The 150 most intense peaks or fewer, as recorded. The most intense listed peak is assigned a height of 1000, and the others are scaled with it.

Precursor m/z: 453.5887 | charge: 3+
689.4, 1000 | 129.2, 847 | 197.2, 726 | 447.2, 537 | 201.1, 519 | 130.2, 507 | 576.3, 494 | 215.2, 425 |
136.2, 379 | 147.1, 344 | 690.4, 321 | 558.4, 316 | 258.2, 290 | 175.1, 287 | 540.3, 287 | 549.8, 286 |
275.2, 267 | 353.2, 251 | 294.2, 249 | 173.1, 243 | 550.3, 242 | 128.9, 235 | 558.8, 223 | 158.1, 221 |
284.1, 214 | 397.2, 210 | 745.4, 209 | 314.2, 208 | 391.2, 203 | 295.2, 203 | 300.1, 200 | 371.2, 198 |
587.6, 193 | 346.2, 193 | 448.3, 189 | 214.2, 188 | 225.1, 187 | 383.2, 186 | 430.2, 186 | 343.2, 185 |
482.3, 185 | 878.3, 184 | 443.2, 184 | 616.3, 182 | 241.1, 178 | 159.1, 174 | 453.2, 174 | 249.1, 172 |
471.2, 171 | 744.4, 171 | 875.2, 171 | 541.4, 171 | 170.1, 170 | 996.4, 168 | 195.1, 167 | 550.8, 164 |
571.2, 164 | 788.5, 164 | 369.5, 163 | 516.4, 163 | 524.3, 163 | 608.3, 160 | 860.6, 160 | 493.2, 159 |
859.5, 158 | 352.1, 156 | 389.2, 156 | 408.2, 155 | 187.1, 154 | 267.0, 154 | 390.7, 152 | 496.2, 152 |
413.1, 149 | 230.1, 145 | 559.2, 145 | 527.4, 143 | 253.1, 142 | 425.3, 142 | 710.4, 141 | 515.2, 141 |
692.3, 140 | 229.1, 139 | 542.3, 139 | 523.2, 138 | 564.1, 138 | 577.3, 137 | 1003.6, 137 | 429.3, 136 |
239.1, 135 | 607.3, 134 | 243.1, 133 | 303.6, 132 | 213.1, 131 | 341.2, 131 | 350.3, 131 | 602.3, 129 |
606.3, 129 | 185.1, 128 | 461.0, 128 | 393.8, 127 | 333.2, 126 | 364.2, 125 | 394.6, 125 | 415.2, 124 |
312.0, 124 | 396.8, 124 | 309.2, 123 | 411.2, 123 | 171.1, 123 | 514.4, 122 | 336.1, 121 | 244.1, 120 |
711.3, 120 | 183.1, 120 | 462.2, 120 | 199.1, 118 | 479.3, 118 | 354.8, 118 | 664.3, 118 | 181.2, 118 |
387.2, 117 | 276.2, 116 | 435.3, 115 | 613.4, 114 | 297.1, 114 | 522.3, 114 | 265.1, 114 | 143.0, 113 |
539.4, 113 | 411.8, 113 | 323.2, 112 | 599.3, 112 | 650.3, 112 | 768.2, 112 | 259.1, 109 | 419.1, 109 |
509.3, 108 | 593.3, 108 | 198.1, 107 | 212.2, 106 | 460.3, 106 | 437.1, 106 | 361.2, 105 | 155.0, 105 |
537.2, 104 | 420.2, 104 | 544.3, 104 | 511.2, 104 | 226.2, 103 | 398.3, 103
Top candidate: EIQEAVLETAKK
Estimated confidence: secure
Modified residues: none
Elemental formula: C59H103N15O21
Precursor error: -0.8 ppm
Bonds covered: 10 of 11
From protein: Methylthioribose-1-phosphate isomerase (mtnA, Q113K5)
Neutral mass: 1357.744 Da
Peak assignments: 147.1: y1; 275.2: y2; 346.2: y3; 447.2: y4; 576.3: y5; 689.4: y6; 788.5: y7; 859.5: y8; 558.8: y10++; 243.1: b2; 371.2: b3; 571.2: b5; 353.2: b3-H2O; 215.2: a2; 343.2: a3; 430.2: y8++ or y4-NH3; 448.3: y4 isotope; 577.3: y5 isotope; 690.4: y6 isotope

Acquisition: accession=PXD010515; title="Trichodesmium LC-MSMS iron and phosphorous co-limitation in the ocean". The origin of the sample is Trichodesmium erythraeum IMS101. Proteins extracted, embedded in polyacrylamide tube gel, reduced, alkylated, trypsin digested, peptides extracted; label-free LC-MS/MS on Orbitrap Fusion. Sample conditions: strain: IMS101. The digestion used trypsin. The experiment used Orbitrap Fusion as its mass spectrometer. MS2 resolution: low (0.5 m/z tolerance).